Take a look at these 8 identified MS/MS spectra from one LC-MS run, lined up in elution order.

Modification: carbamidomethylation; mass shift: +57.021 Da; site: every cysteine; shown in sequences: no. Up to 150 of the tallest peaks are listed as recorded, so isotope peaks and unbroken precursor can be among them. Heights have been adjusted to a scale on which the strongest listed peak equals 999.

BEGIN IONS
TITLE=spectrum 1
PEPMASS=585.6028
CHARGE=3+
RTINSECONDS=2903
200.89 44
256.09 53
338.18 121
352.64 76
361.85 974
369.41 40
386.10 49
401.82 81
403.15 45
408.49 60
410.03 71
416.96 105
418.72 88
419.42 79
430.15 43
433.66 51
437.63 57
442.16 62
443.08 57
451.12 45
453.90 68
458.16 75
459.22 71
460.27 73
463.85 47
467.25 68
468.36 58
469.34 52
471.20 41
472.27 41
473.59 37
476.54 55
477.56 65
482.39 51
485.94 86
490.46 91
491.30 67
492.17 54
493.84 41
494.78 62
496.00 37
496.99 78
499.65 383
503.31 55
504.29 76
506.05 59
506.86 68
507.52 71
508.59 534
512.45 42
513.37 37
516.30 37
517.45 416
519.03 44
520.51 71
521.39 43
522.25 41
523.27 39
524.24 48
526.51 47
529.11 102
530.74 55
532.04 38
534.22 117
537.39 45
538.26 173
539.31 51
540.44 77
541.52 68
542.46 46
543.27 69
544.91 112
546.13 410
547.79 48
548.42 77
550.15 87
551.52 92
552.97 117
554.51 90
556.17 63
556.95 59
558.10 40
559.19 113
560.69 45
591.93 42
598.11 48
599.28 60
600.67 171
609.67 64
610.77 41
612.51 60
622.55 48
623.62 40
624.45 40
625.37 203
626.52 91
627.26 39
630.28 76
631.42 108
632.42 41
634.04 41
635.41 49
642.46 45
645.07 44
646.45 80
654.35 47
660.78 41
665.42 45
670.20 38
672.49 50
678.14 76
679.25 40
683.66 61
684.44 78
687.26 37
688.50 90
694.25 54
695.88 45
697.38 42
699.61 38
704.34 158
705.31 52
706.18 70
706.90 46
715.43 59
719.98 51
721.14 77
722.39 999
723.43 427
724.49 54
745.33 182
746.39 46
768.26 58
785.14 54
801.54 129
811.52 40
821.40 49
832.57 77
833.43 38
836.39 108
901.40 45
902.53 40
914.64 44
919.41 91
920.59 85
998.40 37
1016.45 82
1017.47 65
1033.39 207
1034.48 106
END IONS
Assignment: DASRSIDSSNPSAEYR
Probability: 0.99
Chemical formula: C70H111N23O30; Calculated mass: 1753.7867 Da; Mass error: -0.1 ppm; Protein match: Uncharacterized HTH La-type RNA-binding protein C1527.03 (SPAC1527.03, Q9P6K0); Order not fixed by the main ion series: D1-R4, S5-I6, Y15-R16
Peak identities: [(338.18, "y_2 +YR"), (467.25, "y_3 +E"), (538.26, "y_4 +A"), (625.37, "y_5 +S"), (722.39, "y_6 +P"), (361.85, "y_6^2"), (836.39, "y_7 +N"), (418.72, "y_7^2"), (430.15, "b_4"), (630.28, "b_6 +SI"), (745.33, "b_7 +D"), (416.96, "b_8^2 +S"), (919.41, "b_9 +S"), (1033.39, "b_10 +N"), (517.45, "b_10^2"), (704.34, "y_6-H2O"), (1016.45, "b_10-NH3"), (539.31, "y_4+i"), (626.52, "y_5+i"), (723.43, "y_6+i"), (746.39, "b_7+i"), (1017.47, "b_10-NH3+i"), (1034.48, "b_10+i")]

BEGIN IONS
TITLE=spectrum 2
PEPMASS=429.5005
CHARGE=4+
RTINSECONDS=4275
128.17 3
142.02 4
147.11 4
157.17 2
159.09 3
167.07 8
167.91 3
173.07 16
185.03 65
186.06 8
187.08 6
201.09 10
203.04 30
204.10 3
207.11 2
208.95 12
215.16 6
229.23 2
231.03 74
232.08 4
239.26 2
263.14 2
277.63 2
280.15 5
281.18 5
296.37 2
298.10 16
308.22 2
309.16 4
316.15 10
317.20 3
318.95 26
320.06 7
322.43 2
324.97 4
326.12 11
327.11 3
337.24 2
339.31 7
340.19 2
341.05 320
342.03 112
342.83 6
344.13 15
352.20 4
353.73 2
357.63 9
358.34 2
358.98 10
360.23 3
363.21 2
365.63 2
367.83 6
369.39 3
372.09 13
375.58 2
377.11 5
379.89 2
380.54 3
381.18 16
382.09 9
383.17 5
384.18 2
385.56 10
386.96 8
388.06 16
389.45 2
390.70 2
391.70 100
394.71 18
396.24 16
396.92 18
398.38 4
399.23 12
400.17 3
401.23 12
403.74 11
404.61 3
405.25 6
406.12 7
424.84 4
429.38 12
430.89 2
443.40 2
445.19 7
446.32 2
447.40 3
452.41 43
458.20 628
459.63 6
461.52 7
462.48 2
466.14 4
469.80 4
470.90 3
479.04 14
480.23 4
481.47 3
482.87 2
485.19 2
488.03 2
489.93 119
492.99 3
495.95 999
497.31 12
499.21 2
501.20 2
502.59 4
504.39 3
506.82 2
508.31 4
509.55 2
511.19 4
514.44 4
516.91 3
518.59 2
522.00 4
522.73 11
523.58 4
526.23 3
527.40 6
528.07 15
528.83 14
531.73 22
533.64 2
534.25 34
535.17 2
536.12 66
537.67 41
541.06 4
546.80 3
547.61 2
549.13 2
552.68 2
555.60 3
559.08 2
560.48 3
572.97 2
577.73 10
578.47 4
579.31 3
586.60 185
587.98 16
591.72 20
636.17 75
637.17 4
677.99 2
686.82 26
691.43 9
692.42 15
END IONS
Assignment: DDLTVTNVKRLRTAI
Probability: 0.99
Chemical formula: C73H131N23O24; Calculated mass: 1713.9737 Da; Mass error: -0.5 ppm; Protein match: Enolase 1-1 (eno101, P40370); Order not fixed by the main ion series: N7-I15
Peak identities: [(536.12, "y_9^2"), (586.60, "y_10^2 +T"), (391.70, "y_10^3"), (636.17, "y_11^2 +V"), (686.82, "y_12^2 +T"), (458.20, "y_12^3"), (495.95, "y_13^3 +L"), (534.25, "y_14^3 +D"), (231.03, "b_2 +DD"), (185.03, "y_2-H2O"), (489.93, "y_13-H2O^3")]

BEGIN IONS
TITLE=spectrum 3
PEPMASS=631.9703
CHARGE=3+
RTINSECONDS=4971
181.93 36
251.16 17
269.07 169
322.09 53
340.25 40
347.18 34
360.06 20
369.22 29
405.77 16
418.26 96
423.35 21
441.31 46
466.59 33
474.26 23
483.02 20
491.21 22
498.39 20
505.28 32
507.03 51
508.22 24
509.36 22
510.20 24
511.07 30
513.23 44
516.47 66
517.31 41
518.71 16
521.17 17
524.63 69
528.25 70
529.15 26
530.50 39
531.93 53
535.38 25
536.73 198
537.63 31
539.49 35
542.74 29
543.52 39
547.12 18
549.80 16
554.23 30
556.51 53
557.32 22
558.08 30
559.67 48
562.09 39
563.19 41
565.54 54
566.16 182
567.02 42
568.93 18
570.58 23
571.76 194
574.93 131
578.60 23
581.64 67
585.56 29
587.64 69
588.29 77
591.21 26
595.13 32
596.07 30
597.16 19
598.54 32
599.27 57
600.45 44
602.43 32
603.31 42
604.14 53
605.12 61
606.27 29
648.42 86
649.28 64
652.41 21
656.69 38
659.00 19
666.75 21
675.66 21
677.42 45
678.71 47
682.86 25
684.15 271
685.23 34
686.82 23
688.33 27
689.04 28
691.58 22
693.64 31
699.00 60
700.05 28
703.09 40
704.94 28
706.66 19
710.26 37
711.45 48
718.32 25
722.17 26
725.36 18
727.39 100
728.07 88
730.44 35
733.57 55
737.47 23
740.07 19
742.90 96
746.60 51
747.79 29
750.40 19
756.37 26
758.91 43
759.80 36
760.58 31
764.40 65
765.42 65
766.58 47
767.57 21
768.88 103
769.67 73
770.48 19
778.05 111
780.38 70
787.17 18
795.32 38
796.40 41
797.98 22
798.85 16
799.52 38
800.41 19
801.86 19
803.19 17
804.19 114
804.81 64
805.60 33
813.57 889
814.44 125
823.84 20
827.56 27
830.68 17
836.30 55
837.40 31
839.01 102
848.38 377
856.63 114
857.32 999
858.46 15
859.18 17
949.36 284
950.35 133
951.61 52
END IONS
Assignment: DDRNTYALKAFASTASY
Probability: 0.99
Chemical formula: C83H124N22O29; Calculated mass: 1892.8905 Da; Mass error: -0.7 ppm; Protein match: Bifunctional purine biosynthesis protein ade10 (ade10, O74928); Order not fixed by the main ion series: D1-A7, K9-A10
Peak identities: [(269.07, "y_2 +SY"), (528.25, "y_5 +STA"), (599.27, "y_6 +A"), (836.30, "b_7"), (949.36, "b_8 +L"), (574.93, "b_10^2 +KA"), (648.42, "b_11^2 +F"), (684.15, "b_12^2 +A"), (727.39, "b_13^2 +S"), (778.05, "b_14^2 +T"), (813.57, "b_15^2 +A"), (857.32, "b_16^2 +S"), (571.76, "b_16^3"), (768.88, "b_14-H2O^2"), (848.38, "b_16-H2O^2 or b_16-NH3^2"), (529.15, "y_5+i"), (837.40, "b_7+i"), (950.35, "b_8+i")]

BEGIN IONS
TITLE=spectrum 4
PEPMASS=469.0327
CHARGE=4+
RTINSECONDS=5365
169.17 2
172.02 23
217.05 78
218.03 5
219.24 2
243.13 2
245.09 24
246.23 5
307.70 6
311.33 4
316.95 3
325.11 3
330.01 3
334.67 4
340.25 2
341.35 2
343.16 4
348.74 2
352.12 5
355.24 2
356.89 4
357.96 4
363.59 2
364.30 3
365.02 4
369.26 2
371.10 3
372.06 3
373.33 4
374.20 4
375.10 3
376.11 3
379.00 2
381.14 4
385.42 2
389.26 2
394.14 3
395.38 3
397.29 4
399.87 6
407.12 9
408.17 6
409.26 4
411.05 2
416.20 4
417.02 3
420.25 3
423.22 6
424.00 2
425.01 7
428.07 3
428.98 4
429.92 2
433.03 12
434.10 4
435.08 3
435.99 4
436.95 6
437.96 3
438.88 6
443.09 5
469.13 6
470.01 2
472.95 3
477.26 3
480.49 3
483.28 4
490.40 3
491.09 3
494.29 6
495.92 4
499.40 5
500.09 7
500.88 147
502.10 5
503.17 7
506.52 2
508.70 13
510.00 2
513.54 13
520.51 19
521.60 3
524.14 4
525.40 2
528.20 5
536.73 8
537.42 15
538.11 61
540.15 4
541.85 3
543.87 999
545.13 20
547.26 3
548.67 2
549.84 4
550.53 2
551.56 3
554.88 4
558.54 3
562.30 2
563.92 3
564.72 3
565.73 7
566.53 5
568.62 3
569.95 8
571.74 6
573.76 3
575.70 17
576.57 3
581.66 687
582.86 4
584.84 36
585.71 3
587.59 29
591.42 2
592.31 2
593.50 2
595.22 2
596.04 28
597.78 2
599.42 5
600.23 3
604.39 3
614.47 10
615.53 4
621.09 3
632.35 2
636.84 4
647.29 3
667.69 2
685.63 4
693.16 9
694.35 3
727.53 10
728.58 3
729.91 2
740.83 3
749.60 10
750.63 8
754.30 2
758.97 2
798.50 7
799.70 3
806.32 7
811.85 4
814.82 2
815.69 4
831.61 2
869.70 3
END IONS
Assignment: MLEARFQQAALLKKLL
Probability: 0.90
Chemical formula: C86H149N23O21S; Calculated mass: 1872.1019 Da; Mass error: -0.1 ppm; Protein match: Proliferating cell nuclear antigen (pcn1, Q03392); Order not fixed by the main ion series: M1-L16
Peak identities: [(217.05, "a_2"), (500.88, "y_13^3 or b_13^3"), (543.87, "y_14^3 or b_14^3"), (581.66, "y_15^3 or b_15^3")]

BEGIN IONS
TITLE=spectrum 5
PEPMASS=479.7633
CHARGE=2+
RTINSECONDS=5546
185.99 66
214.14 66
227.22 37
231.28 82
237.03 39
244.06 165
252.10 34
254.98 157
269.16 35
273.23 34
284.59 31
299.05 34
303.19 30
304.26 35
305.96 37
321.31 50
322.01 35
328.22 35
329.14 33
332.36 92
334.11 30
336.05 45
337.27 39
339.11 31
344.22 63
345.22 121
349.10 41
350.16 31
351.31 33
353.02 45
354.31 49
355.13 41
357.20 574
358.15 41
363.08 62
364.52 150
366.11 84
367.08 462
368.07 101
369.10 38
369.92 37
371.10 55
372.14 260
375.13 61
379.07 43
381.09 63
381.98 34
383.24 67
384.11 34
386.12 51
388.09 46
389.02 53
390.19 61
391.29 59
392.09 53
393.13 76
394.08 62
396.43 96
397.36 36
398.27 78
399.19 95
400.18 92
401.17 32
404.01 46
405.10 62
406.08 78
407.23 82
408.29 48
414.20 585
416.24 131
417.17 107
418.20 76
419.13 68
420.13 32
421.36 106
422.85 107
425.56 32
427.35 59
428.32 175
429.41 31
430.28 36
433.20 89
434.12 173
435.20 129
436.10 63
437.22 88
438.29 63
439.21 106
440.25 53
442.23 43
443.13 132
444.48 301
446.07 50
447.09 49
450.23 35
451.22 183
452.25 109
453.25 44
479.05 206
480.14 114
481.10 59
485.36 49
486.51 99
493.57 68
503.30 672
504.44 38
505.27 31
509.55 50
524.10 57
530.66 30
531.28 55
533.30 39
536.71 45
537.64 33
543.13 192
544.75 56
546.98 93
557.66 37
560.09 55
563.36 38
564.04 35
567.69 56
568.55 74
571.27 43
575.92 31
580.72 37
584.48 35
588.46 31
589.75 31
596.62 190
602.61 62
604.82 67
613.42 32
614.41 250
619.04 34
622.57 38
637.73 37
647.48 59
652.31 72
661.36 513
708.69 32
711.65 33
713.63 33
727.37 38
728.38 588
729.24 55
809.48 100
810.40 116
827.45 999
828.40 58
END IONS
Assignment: DQLVSANVI
Probability: 0.99
Chemical formula: C41H71N11O15; Calculated mass: 957.5131 Da; Mass error: -1.1 ppm; Protein match: Aspartic proteinase sxa1 (sxa1, P32834); Order not fixed by the main ion series: D1-Q2
Peak identities: [(231.28, "y_2 +VI"), (345.22, "y_3 +N"), (416.24, "y_4 +A"), (503.30, "y_5 +S"), (244.06, "b_2 +DQ"), (357.20, "b_3 +L"), (614.41, "b_6 +VSA"), (728.38, "b_7 +N"), (827.45, "b_8 +V"), (399.19, "y_4-NH3"), (439.21, "b_4-NH3"), (809.48, "b_8-H2O"), (810.40, "b_8-NH3"), (358.15, "b_3+i"), (504.44, "y_5+i"), (729.24, "b_7+i"), (828.40, "b_8+i")]

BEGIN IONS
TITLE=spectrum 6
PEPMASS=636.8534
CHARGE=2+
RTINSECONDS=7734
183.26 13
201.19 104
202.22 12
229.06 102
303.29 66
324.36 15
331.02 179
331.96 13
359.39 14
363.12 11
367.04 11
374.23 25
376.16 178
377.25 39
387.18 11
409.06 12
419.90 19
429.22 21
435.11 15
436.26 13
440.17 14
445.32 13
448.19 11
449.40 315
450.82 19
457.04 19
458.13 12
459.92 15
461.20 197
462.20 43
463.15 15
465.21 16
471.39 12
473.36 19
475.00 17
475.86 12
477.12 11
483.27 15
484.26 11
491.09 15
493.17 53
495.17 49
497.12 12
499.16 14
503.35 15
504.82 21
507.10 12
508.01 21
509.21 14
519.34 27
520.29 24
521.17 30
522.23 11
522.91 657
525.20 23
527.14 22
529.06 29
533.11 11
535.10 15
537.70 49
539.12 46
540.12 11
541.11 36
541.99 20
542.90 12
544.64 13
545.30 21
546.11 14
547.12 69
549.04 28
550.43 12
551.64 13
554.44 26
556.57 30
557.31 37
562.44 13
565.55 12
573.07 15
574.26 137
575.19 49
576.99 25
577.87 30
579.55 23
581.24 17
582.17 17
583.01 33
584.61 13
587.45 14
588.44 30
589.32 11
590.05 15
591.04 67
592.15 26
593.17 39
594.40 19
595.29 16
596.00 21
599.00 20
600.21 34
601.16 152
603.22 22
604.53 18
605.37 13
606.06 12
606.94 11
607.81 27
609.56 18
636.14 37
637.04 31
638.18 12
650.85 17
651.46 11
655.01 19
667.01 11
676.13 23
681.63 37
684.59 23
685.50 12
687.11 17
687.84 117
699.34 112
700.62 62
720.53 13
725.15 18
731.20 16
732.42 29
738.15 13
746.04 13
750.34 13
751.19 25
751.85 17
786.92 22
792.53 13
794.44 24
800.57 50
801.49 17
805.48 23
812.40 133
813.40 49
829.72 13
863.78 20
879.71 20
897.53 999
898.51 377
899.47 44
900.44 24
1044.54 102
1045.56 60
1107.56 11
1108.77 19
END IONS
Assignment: DLFPILLSAHF
Probability: 0.99
Chemical formula: C63H93N13O15; Calculated mass: 1271.6914 Da; Mass error: +0.7 ppm; Protein match: Vacuolar membrane protease (SPCC1919.12c, O94479); Order not fixed by the main ion series: D1-L2, P4-L6, A9-F11
Peak identities: [(374.23, "y_3 +AHF"), (461.20, "y_4 +S"), (574.26, "y_5 +L"), (897.53, "y_8 +PIL"), (449.40, "y_8^2"), (1044.54, "y_9 +F"), (522.91, "y_9^2"), (229.06, "b_2 +DL"), (376.16, "b_3 +F"), (699.34, "b_6 +PIL"), (812.40, "b_7 +L"), (794.44, "b_7-H2O"), (201.19, "a_2"), (377.25, "b_3+i"), (462.20, "y_4+i"), (575.19, "y_5+i"), (813.40, "b_7+i"), (898.51, "y_8+i"), (1045.56, "y_9+i")]

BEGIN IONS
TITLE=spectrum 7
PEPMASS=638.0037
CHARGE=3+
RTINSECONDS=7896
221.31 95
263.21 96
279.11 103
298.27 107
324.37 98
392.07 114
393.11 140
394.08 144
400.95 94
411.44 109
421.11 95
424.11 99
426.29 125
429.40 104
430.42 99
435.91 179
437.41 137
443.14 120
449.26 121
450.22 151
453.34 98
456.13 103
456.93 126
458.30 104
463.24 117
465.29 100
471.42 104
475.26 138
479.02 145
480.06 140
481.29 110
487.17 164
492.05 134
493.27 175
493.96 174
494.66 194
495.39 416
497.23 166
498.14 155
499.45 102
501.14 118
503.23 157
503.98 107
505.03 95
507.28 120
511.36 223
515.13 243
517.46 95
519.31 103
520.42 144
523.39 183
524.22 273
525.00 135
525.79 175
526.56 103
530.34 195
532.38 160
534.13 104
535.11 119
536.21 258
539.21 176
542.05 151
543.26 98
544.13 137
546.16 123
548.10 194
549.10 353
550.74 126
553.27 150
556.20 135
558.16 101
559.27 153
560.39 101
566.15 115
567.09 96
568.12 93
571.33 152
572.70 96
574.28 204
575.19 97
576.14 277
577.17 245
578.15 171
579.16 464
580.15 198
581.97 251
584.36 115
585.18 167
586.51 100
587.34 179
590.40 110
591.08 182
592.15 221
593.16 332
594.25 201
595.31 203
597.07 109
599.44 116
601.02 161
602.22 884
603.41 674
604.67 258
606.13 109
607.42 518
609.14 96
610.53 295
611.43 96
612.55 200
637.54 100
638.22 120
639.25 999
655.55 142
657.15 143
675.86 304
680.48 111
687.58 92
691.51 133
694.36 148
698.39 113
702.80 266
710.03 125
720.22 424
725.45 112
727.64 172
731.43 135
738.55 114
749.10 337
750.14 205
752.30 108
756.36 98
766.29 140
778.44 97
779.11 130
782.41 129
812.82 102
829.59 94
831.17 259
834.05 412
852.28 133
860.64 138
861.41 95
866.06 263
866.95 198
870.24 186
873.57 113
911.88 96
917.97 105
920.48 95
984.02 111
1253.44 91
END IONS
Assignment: DFFNNLRDGLILLQAY
Probability: 0.90
Chemical formula: C89H134N22O25; Calculated mass: 1910.9890 Da; Mass error: +0.1 ppm; Protein match: Fimbrin (fim1, O59945); Order not fixed by the main ion series: D1-N4, N5-L10, L13-A15
Peak identities: [(607.42, "y_5"), (720.22, "y_6 +I"), (524.22, "b_4"), (597.07, "b_10^2"), (710.03, "b_12^2 +IL"), (866.06, "b_15^2 +LQA")]

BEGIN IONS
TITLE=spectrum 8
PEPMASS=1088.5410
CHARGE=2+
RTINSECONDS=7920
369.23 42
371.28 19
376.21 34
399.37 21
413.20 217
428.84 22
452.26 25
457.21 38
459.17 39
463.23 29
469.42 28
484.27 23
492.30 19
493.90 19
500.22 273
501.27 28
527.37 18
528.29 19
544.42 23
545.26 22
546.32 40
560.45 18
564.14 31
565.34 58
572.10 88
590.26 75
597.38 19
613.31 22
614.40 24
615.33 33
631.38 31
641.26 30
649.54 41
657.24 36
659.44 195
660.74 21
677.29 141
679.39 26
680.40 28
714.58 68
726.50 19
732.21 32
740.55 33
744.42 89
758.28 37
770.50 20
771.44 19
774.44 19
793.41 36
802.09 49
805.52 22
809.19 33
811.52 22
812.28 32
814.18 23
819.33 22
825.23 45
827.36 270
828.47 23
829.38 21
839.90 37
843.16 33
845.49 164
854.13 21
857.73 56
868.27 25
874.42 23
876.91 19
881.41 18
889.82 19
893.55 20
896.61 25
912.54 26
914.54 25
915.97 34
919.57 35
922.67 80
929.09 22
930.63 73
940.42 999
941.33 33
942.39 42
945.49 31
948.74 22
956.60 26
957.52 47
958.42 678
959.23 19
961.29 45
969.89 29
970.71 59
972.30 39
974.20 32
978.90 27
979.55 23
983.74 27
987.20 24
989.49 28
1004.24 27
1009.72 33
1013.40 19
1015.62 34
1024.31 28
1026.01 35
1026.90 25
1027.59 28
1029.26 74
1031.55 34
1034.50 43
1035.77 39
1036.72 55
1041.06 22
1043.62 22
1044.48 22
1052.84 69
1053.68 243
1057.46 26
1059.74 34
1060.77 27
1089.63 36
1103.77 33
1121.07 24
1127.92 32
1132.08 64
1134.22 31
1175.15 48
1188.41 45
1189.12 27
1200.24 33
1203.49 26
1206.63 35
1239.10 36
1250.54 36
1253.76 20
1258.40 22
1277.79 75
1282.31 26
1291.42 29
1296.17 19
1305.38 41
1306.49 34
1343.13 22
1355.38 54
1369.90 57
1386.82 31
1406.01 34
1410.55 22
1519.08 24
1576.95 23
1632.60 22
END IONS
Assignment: DWNQAIELLSSSLEKLENS
Probability: 0.90
Chemical formula: C94H150N24O35; Calculated mass: 2175.0695 Da; Mass error: -1.0 ppm; Protein match: Signal recognition particle subunit srp72 (srp72, O59787); Order not fixed by the main ion series: D1-Q4, A5-L8, L9-S11, S12-S19
Peak identities: [(919.57, "y_8"), (544.42, "b_4"), (970.71, "b_8"), (399.37, "b_3-NH3"), (527.37, "b_4-NH3"), (597.38, "b_5-H2O")]

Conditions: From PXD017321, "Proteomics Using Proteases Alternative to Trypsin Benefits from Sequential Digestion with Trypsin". The sample was prepared from Schizosaccharomyces pombe OY26. The study compares proteases alternative to trypsin (elastase, AspN, GluC, chymotrypsin, proteinase K), alone or in sequential digestion with trypsin, for protein identification and sequence coverage in fission yeast whole cell lysates. The runs deposited here are replicate digests of one lysate with AspN or GluC. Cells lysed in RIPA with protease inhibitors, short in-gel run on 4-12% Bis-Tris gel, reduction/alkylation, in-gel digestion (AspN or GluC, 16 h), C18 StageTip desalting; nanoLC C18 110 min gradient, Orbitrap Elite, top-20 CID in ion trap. Sample details: strain: oy26; material: whole cell lysate; extract: in-gel digest with AspN. Proteolysis was carried out with Asp-N. MS2 spectra: CID, acquired on LTQ Orbitrap Elite. Fragments were measured at unit resolution, so match them within 0.5 m/z.